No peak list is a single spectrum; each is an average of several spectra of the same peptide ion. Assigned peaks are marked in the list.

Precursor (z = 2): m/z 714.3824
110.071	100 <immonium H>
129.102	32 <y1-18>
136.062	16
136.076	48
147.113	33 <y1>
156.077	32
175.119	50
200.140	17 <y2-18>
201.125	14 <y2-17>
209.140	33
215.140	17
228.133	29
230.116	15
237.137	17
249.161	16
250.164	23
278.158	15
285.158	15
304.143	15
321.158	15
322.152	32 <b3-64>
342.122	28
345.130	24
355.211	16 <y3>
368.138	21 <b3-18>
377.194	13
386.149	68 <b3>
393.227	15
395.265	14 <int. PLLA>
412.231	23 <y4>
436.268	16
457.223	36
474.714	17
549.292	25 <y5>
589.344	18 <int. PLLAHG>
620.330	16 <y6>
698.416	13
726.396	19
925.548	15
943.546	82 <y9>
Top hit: M[Oxidation]THVPLLAHGHAK
Certainty: 0.99
Other possibilities: none found
Share of listed intensity explained: 48%
Taxon: Escherichia coli

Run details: Organism(s): Escherichia coli. Fragment ions were generated by HCD.